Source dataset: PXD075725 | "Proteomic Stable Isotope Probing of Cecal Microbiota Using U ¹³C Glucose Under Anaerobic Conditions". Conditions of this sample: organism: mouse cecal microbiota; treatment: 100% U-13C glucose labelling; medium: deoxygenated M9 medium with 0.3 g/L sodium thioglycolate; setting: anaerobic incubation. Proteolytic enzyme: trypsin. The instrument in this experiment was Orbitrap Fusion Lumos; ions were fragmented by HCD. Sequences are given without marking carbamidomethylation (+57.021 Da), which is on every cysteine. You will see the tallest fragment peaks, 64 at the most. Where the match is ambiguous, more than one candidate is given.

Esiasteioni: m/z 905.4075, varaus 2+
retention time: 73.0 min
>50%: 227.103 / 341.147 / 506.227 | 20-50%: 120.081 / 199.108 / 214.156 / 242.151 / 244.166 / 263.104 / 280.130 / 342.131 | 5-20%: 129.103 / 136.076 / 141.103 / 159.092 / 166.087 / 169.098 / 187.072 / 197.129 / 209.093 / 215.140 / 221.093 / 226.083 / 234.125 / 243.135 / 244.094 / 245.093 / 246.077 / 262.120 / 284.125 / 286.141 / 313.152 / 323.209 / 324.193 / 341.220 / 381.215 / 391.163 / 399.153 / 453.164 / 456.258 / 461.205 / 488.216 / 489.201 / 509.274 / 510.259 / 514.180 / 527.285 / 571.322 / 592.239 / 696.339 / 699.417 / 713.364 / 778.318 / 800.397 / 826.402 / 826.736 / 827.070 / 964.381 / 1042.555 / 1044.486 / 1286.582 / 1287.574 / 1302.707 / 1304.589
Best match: QIVGEWSNFNEPENF, almost certain
Mods: none
Molecular formula: C82H112N20O27
Error: -0.1 ppm
Bond coverage: 8 of 14
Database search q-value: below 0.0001
Marked peaks: 120.081 -> immonium F | 159.092 -> immonium W | 166.087 -> y1 | 187.072 -> internal GE | 199.108 -> internal EP-CO | 209.093 -> internal EP-H2O | 214.156 -> a2 | 226.083 -> internal NE-H2O | 227.103 -> internal EP | 242.151 -> b2 | 244.094 -> internal NE | 262.120 -> y2-H2O | 263.104 -> y2-NH3 | 280.130 -> y2 | 286.141 -> internal VGE | 323.209 -> b3-H2O | 324.193 -> b3-NH3 | 341.147 -> internal NEP | 341.220 -> b3 | 381.215 -> b4-NH3 | 391.163 -> y3-H2O | 488.216 -> y4-H2O | 489.201 -> y4-NH3 | 506.227 -> y4 | 509.274 -> b5-H2O | 510.259 -> b5-NH3 | 527.285 -> b5 | 696.339 -> b6-NH3 | 713.364 -> b6 | 800.397 -> b7 | 1044.486 -> b9-NH3 | 1286.582 -> b11-H2O | 1287.574 -> b11-NH3 | 1304.589 -> b11